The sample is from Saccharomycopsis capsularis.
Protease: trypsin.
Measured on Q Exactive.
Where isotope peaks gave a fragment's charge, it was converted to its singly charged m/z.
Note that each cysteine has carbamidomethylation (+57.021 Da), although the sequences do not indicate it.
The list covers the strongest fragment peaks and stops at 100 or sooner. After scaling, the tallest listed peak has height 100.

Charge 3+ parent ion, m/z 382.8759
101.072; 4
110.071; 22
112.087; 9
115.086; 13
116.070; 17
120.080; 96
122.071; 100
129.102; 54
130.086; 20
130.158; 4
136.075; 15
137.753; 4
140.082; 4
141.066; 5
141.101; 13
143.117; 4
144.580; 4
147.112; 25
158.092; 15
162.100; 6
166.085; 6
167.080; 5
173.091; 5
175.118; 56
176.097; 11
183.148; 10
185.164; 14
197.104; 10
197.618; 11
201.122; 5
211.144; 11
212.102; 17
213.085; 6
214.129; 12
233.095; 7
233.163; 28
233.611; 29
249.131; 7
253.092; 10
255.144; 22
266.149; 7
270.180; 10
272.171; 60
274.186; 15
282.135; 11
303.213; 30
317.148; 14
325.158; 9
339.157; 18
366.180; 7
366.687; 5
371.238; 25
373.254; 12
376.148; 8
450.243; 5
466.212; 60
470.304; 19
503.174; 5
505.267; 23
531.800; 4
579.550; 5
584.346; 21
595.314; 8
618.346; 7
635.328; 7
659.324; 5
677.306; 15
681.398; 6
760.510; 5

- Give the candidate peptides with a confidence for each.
  GRHDPNVVPR (99%)

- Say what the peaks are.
  110.071 is immonium H | 112.087 is immonium R-NH3 | 158.092 is y1-NH3 | 175.118 is y1 | 176.097 is b3(2+) | 197.104 is b2-NH3 | 214.129 is b2 | 233.611 is b4(2+) | 255.144 is y2-NH3 | 272.171 is y2 | 282.135 is b5(2+) | 339.157 is b6(2+) | 371.238 is y3 | 466.212 is b4 | 470.304 is y4 | 584.346 is y5 | 677.306 is b6 | 681.398 is y6

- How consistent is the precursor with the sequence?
  Against the calculated m/z of 382.8757, the error is +0.4 ppm.

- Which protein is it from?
  Chorismate synthase (DASC09_001790, A0AAV5QDU5, Saccharomycopsis crataegensis), residues 336 to 345.

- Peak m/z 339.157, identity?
  The ion b6(2+) gives the peak at m/z 339.157; it corresponds to the first 6 residues (GRHDPN), charge 2+.